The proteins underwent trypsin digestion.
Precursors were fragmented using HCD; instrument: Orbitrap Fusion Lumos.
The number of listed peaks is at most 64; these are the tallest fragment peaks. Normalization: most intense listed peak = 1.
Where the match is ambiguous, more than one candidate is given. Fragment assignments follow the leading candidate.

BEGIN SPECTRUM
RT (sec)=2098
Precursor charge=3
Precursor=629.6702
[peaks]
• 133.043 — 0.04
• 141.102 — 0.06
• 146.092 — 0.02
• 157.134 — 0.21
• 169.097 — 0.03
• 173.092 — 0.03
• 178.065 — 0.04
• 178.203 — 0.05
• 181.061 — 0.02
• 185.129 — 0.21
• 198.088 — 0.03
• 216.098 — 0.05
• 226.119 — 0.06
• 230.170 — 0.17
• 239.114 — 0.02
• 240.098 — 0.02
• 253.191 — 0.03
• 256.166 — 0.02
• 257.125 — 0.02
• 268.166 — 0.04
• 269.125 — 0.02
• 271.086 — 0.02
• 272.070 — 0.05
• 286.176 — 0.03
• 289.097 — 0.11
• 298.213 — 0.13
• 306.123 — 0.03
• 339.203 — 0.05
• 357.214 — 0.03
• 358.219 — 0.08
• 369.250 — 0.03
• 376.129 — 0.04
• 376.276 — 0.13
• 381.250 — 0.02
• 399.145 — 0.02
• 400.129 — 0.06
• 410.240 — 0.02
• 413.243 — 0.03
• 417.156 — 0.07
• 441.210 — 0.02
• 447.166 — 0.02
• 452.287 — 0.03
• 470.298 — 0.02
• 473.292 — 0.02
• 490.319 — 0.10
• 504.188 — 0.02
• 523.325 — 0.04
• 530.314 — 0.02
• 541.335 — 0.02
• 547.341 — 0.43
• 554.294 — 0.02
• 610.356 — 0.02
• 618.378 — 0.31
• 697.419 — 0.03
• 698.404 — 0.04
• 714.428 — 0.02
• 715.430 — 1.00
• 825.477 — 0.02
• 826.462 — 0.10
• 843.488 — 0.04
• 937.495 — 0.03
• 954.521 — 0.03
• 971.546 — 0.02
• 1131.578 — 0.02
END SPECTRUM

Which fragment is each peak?
- y1 +K(tmt), 376.276
- y2 +N, 490.319
- y3 +G, 547.341
- y4 +A, 618.378
- y5 +P, 715.430
- y5++, 358.219
- y6 +Q, 843.488
- y7 +Q, 971.546
- y8 +C(cam), 1131.578
- b2 +AL, 185.129
- b3 +L, 298.213
- b4 +A, 369.250
- b5 +T, 470.298
- b6 +A, 541.335
- y2-NH3, 473.292
- y3-NH3, 530.314
- y5-NH3, 698.404
- y6-NH3, 826.462
- y7-NH3, 954.521
- b5-H2O, 452.287
- b6-H2O, 523.325
- b7-H2O, 610.356
- a2, 157.134
- int PA-CO, 141.102
- int PA, 169.097
- int AT, 173.092
- int SQ-H2O, 198.088
- int SQ, 216.098
- int QP, 226.119
- int QQ, 257.125
- int LAT-H2O, 268.166
- int LAT, 286.176
- int QC(cam), 289.097
- int LATA, 357.214
- int SQC(cam), 376.129
- int QC(cam)Q, 417.156
- int ASQC(cam), 447.166
- int SQC(cam)Q, 504.188
- C(cam) immonium, 133.043
- whole tag, 230.170

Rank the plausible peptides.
{"ALLATASQC(cam)QQPAGNK(tmt)": 0.99}